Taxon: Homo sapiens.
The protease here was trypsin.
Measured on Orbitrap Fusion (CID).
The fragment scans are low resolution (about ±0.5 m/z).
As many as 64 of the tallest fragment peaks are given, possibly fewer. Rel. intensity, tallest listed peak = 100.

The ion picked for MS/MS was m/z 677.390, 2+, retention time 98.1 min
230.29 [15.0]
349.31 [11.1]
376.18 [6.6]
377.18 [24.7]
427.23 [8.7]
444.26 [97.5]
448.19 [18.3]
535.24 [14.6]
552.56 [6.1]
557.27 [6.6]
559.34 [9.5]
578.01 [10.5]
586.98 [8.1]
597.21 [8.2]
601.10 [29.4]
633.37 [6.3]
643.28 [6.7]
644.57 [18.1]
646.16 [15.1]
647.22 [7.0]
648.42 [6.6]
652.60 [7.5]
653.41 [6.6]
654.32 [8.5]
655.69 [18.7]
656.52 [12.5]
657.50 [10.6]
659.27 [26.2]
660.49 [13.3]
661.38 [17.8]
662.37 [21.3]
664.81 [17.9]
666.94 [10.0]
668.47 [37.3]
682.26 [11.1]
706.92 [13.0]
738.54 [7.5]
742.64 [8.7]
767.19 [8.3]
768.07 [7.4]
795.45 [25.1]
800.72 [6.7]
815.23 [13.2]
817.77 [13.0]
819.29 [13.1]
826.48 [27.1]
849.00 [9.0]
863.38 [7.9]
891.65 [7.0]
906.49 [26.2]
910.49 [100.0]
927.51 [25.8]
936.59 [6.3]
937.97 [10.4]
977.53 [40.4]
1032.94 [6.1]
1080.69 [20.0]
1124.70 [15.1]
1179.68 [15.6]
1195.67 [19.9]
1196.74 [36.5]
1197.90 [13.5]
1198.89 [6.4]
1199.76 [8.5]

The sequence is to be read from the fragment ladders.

The neutral mass calculated from the precursor m/z 677.390 and charge 2+ is 1352.765 Da.

Starting from water plus a proton (19.018), the y series reads from the C-terminus:
y(n) 444.26: +425.24 = an unresolved gap
y(n) 559.34: +115.08 = D
y(n) 906.49: +347.15 = an unresolved gap
y(n) 977.53: +71.04 = A
Remainder from the last y ion to MH+: 376.24 = F with the terminal +229.16

b ions read from the N-terminal end; the starting point is a proton (1.007):
b1 377.18: +376.17 = F with the terminal +229.16
b2 448.19: +71.01 = A
b3 535.24: +87.05 = S
b4 682.26: +147.02 = F
b5 795.45: +113.19 = L/I
b6 910.49: +115.04 = D
b(n) 1080.69: +170.20 = perhaps A + V, or G + L/I (order unknown)
b(n) 1179.68: +98.99 = V
MH+ minus water minus the last b ion: 156.08 = R

Putting the steps together: (+229.16)-FASFLD(170.20 Da)VR. This is not a full sequence. I and L are not distinguished.

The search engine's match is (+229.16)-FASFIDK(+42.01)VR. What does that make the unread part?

K(+42.01) accounts for the 170.20 gap (calc. 170.106).
Whole peptide: calculated 1352.766 Da, measured 1352.765.

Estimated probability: 0.99
Annotation: y3 at 444.26, y4 at 559.34, y7 at 906.49, y8 at 977.53, b1 at 377.18, b2 at 448.19, b3 at 535.24, b4 at 682.26, b5 at 795.45, b6 at 910.49, b7 at 1080.69, b8 at 1179.68, y3-NH3 at 427.23, a1 at 349.31, a4 or y5-H2O at 654.32, prec-H2O++ at 668.47